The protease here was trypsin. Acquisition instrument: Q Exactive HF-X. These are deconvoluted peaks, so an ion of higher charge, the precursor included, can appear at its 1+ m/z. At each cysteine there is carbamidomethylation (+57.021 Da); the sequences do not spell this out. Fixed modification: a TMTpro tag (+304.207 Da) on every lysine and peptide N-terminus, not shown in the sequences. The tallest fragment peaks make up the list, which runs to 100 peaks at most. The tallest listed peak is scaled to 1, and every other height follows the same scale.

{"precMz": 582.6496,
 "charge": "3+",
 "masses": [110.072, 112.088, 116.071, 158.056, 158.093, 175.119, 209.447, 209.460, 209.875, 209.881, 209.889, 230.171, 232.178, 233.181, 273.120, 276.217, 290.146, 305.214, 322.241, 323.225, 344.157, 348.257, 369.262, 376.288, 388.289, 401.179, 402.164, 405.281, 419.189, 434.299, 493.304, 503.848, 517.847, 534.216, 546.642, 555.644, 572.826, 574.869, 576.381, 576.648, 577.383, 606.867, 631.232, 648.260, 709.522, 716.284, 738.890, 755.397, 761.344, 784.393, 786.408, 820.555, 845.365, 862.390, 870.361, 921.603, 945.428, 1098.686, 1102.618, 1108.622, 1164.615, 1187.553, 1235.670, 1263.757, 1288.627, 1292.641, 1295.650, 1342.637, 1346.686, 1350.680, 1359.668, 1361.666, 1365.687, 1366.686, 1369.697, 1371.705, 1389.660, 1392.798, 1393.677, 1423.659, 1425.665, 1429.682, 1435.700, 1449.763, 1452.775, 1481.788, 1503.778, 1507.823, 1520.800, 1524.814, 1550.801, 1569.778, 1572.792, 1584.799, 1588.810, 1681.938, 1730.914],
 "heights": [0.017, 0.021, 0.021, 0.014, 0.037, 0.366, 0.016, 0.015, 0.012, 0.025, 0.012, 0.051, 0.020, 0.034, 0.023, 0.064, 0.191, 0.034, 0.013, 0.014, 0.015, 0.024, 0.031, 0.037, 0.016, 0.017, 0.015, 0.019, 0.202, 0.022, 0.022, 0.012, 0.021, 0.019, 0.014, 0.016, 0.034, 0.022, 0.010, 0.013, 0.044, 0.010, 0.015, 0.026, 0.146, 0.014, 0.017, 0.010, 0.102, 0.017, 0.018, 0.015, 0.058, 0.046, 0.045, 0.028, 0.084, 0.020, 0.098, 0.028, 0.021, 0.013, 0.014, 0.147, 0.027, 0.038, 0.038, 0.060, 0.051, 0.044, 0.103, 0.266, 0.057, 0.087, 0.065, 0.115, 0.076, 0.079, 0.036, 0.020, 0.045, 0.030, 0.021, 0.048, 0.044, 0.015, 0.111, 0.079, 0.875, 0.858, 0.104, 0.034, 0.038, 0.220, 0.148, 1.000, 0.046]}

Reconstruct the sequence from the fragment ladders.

With a charge of 3+, the precursor at m/z 582.6496 amounts to 1744.927 Da as a neutral molecule.

y-ion series, C-terminus onward, starting at 19.018 (water plus a proton):
y1 175.119: +156.101 = R
y2 290.146: +115.027 = D
y3 419.189: +129.043 = E
y4 534.216: +115.027 = D
y5 648.260: +114.044 = N
y6 761.344: +113.084 = L/I
y7 862.390: +101.046 = T
Beyond the last y ion, up to the whole peptide (MH+): 883.54 = a mass that would fit K(+304.21) + M(+15.99), after taking off the terminal +304.21

Together the steps give <gap 883.54>TLNDEDR, with each open stretch written as its mass. Read L as L or I.

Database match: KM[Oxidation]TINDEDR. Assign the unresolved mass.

The gap of 883.54 is [TMTpro]-K[TMTpro]M[Oxidation], calculated 883.545.
The peptide's calculated mass is 1744.927 Da.

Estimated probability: 99%
What each peak is:
112.09  Imm-R-NH3
158.09  y1-NH3
175.12  y1
273.12  y2-NH3
290.15  y2
305.21  tag ion
369.26  b1++
401.18  y3-H2O
402.16  y3-NH3
419.19  y3
493.30  b3++
534.22  y4
576.65  p-H2O+++
606.87  b5++
631.23  y5-NH3
648.26  y5
709.52  a1
761.34  y6
820.56  b2-CH4SO
845.37  y7-NH3
862.39  y7
921.60  b3-CH4SO
945.43  y8-CH4SO
1098.69  b4
1263.76  b6-CH4SO
1392.80  b7-CH4SO
1507.82  b8-CH4SO